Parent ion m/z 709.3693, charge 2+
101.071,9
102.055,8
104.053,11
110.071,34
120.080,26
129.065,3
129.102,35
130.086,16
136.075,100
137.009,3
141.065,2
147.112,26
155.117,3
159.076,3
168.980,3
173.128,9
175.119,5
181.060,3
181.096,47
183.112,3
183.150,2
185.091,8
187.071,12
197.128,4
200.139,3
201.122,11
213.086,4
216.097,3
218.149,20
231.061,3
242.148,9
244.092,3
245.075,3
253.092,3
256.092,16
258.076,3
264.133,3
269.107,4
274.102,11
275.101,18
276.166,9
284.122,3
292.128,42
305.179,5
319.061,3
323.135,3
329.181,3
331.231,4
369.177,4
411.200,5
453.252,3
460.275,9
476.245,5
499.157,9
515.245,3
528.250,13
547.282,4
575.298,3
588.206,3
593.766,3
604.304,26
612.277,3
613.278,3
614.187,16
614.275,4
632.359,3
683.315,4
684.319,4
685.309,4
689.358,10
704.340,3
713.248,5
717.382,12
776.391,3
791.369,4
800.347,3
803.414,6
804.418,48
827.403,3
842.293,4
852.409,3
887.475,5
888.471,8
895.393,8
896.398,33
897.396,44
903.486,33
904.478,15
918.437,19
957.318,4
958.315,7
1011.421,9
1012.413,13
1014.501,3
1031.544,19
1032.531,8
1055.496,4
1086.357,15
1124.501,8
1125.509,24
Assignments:
y8	804.418
y9	903.486
y6	604.304
y10	1031.544
b3-H2O	256.092
b2	187.071
y7	717.382
b3	274.102
LGA internal	242.148
immonium Q	101.071
y2	276.166
immonium E	102.055
y4	476.245
y1	175.119
b7-NH3	684.319
b4-H2O	369.177
y5	547.282
SLQ internal	329.181
b5	515.245
a2	159.076
ID: DASLQVSLGAAETR, secure
Chemical formula: C58H100N18O23 | Calculated mass: 1416.7209 Da | Precursor mass error: +2.2 ppm | Neutral mass: 1416.724 Da | Residues whose order the peaks leave open: D1-A2, A11-E12
Further peaks fit a co-eluting peptide: YQIDPDAC(+57.02)FSAK, 2+, precursor 707.82. Ions: y1 147.112, y2 218.149, b2 292.128, y3 305.179, y5 612.277, y6 683.315, y8 895.393

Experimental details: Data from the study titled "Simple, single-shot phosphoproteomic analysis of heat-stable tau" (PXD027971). Organisms in this study: Macaca mulatta and Rattus norvegicus. Sample conditions: material: dorsolateral prefrontal cortex; time: 19.5 years of age; age group: aged, low tau phosphorylation; extract: heat-stable fraction, total lysate (unenriched). Proteins were proteolysed with trypsin. Data acquired on Q Exactive.